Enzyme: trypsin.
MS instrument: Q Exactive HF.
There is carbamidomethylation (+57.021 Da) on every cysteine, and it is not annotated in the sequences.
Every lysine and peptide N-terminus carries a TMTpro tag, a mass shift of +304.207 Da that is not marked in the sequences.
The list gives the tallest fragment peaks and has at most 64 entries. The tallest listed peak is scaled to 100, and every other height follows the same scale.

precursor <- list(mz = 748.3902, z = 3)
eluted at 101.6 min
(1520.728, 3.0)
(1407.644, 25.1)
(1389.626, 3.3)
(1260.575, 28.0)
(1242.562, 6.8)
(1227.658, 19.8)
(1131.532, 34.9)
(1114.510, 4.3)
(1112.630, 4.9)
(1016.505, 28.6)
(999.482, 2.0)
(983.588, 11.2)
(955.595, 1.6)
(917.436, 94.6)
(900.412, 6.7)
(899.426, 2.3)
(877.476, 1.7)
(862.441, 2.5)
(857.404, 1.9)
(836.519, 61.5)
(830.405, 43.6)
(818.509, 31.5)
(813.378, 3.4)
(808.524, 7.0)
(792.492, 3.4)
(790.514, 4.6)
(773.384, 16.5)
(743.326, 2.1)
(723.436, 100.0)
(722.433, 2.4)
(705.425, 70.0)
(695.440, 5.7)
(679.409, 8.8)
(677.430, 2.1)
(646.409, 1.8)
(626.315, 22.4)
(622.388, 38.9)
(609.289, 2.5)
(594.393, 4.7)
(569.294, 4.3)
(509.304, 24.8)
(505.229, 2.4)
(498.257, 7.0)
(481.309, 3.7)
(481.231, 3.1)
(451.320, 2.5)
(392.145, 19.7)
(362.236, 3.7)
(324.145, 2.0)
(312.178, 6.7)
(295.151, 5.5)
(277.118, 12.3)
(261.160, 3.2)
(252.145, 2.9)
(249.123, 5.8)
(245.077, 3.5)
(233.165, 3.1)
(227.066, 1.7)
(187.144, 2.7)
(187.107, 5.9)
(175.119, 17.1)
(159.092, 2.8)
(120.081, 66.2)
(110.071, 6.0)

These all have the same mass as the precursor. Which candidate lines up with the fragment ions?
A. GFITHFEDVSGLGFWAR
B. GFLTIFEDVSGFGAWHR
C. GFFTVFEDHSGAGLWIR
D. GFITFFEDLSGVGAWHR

The answer is B. A count of matched b and y ions gives 7 for A, 21 for B, 3 for C and 10 for D.

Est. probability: 99%
Fragment ions: 723.436 (b4); 917.436 (y8); 705.425 (b4-H2O); 120.081 (imm F); 836.519 (b5); 830.405 (y7); 622.388 (b3); 1131.532 (y10); 818.509 (b5-H2O); 1016.505 (y9); 1260.575 (y11); 1407.644 (y12); 509.304 (b2); 626.315 (y5); 1227.658 (b8); 392.145 (int FED); 175.119 (y1); 773.384 (y6); 277.118 (int FE); 983.588 (b6); 808.524 (a5); 498.257 (y3); 1242.562 (y11-H2O); 900.412 (y8-NH3); 312.178 (y2); 110.071 (imm H); 187.107 (int VS); 249.123 (int FE-CO); 695.440 (a4); 295.151 (y2-NH3); 1112.630 (b7); 594.393 (a3); 569.294 (y4); 1114.510 (y10-NH3); 481.309 (a2); 362.236 (b1); 245.077 (int ED); 813.378 (y7-NH3); 1389.626 (y12-H2O); 261.160 (int FL); 481.231 (y3-NH3); 233.165 (int FL-CO); 1520.728 (y13); 159.092 (imm W); 609.289 (y5-NH3); 505.229 (int IFED); 899.426 (y8-H2O); 324.145 (int WH); 999.482 (y9-NH3); 227.066 (int ED-H2O); 955.595 (a6)